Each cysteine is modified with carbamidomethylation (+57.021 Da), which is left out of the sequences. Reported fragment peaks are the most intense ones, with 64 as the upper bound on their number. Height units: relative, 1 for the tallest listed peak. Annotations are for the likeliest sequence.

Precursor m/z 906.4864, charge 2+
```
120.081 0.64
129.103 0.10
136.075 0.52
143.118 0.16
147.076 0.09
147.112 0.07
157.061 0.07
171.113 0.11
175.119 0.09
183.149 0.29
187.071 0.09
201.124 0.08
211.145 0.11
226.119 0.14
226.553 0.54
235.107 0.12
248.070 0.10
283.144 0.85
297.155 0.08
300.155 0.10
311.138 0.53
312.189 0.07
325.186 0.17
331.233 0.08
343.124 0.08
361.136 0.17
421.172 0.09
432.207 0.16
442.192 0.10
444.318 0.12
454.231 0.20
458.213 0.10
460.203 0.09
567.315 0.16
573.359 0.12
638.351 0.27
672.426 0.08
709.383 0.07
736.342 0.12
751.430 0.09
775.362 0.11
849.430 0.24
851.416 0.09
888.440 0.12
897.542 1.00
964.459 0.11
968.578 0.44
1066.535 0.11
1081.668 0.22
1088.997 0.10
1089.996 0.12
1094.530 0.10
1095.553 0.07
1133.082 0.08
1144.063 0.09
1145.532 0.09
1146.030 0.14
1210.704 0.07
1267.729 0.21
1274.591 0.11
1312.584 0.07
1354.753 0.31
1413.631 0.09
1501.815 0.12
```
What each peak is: 147.11: y1 +K; 331.23: y3 +AL; 444.32: y4 +I; 573.36: y5 +E; 672.43: y6 +V; 897.54: y8 +PQ; 968.58: y9 +A; 1081.67: y10 +L; 1210.70: y11 +E; 1267.73: y12 +G; 1354.75: y13 +S; 1501.82: y14 +F; 311.14: b2 +YF; 458.21: b3 +F; 129.10: y1-H2O; 283.14: a2; 187.07: GE internal; 226.12: PQ internal; 235.11: FS internal; 297.16: APQ internal; 300.16: GEL internal; 325.19: PQV internal; 421.17: FSGE internal; 454.23: PQVE internal; 567.32: PQVEI internal; 638.35: PQVEIA internal; 120.08: imm F; 136.08: imm Y
Candidate peptides:
1) YFFSGELAPQVEIALK [99%]
Modifications: none | Molecular formula: C87H130N18O24 | Calculated mass: 1810.9505 Da | Error: +4.3 ppm | Explained intensity: 61% | Cleavages seen: 12 of 15 | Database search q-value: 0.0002 | From protein: Probable peptidoglycan glycosyltransferase FtsW (Ferpe_1895, H9UEK1) | Residues: 210-225 | Stretches of unproven order: Y1-F2, P9-Q10, A14-L15

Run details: The material is from Fervidobacterium pennivorans DSM 9078. Sample conditions: strain: DSM 9078; genome: CP003260. The enzyme used for digestion was trypsin. Measured on Orbitrap Exploris 480.